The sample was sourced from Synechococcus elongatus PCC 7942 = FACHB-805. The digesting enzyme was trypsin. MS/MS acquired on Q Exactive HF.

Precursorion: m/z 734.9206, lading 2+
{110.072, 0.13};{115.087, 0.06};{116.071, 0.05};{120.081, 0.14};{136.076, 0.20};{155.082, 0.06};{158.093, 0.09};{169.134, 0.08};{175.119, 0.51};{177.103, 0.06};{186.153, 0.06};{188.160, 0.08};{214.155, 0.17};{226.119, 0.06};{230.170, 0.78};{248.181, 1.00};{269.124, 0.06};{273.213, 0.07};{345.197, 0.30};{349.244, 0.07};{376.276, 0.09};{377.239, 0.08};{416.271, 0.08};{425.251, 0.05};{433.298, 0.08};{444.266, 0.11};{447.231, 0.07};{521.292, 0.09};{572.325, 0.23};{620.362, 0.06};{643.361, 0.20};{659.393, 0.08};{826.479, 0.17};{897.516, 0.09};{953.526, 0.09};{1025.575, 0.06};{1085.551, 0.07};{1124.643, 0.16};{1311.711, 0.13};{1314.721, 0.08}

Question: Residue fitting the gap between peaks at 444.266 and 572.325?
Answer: Measured gap 128.059 versus residue mass 128.059: a match to glutamine (Q).

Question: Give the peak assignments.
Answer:
ion	m/z
y1-NH3	158.093
y1	175.119
intact tag	230.170
b1	345.197
a2	416.271
b2	444.266
b3	572.325
b4	643.361
y8	826.479
y9	897.516
b8	953.526
y10	1025.575
y11	1124.643

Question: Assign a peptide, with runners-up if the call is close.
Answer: (tmt)-DVQAPVGGVLER (confident)

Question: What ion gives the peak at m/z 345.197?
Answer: m/z 345.197 is b1: the first residue (D), charge 1+.

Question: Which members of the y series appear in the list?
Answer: y1, y8, y9, y10 and y11.